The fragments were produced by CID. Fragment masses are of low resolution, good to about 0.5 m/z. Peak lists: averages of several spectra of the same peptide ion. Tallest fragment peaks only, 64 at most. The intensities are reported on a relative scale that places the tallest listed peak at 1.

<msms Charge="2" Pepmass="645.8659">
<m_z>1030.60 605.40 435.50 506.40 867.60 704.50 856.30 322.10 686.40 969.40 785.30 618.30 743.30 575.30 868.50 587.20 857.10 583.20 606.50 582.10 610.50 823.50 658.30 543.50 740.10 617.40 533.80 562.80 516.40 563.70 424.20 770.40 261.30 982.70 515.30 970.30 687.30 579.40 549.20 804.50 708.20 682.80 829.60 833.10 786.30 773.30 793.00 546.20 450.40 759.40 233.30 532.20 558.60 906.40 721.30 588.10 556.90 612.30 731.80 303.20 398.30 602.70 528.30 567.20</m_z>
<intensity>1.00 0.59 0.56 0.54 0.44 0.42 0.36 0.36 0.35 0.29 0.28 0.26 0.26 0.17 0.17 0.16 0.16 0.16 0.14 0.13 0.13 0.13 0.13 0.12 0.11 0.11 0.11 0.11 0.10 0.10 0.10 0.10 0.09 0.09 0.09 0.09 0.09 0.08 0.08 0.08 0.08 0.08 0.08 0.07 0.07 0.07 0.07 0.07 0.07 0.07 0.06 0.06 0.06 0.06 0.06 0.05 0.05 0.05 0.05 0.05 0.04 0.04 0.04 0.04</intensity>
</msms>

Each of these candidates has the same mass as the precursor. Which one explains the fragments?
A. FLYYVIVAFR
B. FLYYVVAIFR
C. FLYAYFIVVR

The answer is B.

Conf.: high
Identified fragments:
y2: 322.10
y3: 435.50
y4: 506.40
y5: 605.40
y5²⁺: 303.20
y6: 704.50
y7: 867.60
y8: 1030.60
b2: 261.30
b3: 424.20
b4: 587.20
b5: 686.40
b6: 785.30
b7: 856.30
b8: 969.40
a2: 233.30
b4 M+1: 588.10
y5 M+1: 606.50
b5 M+1: 687.30
b6 M+1: 786.30
y7 M+1: 868.50
b8 M+1: 970.30